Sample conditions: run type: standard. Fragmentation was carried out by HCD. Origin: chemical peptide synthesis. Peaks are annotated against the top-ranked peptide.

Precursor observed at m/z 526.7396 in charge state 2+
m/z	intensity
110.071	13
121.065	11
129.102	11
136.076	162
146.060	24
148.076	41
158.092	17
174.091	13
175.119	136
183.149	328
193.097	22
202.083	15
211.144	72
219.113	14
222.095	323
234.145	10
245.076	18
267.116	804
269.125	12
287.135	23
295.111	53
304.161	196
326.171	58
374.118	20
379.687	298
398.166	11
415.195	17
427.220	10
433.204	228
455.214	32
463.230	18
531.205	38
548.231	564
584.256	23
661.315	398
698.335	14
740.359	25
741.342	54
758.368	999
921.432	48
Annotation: y1 (175.119) | y2 (304.161) | y3 (433.204) | y4 (548.231) | y5 (661.315) | y6 (758.368) | y6(2+) (379.687) | y7 (921.432) | b2 (295.111) | y1-17 (158.092) | y2-17 (287.135) | y3-18 (415.195) | y4-17 (531.205) | y6-18 (740.359) | y6-17 (741.342) | a2 (267.116) | internal PI-28 (183.149) | internal PI (211.144) | internal DE (245.076) | internal PID (326.171) | internal DEE (374.118) | internal PIDE (455.214) | internal PIDEE (584.256) | Y immonium (136.076)
Possible sequences:
* MYPIDEER (99%)
Modified residues: none
Elemental formula: C45H69N11O16S
Calculated monoisotopic mass: 1051.4644 Da